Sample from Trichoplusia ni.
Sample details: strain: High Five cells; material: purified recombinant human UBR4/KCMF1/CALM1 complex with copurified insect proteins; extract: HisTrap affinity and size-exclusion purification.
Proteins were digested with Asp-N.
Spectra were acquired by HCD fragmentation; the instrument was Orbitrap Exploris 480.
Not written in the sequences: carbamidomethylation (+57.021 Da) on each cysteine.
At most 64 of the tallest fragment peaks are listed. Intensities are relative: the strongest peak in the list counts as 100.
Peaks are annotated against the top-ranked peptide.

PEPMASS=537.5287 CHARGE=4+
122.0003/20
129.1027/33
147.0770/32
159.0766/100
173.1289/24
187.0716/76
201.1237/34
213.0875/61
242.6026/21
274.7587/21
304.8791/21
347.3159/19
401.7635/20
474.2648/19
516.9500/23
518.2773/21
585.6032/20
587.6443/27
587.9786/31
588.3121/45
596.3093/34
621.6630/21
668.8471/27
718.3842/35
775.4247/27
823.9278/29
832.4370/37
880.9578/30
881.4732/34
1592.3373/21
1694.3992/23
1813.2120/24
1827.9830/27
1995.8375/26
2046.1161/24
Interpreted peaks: y1 (147.0770), y4 (474.2648), y5 (588.3121), y12^2 (668.8471), y13^2 (718.3842), y14^3 (516.9500), y15^2 (832.4370), y16^2 (880.9578), y16^3 (587.6443), b2 (187.0716), y15-17^2 (823.9278), a2 (159.0766), internal-VT-28 (173.1289), internal-VT (201.1237), internal-PD (213.0875), y16^3 13C (587.9786)
Peptide candidates:
1. DAVTPDIVAARQNAHNAQKQ - very likely
Modifications: none
Calculated mass: 2146.0879 Da
Precursor mass error: -1.0 ppm
Intensity explained: 58%
Bond coverage: 9 of 19
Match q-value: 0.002
Protein: F-box-like/WD repeat-containing protein TBL1XR1 (LOC113492719, A0A7E5VCX7)
Protein positions: 83-102
Species: Trichoplusia ni
Specificity: one end was not made by the enzyme
Stretches of unproven order: D1-A2, V3-T4, A9-H15, A17-K19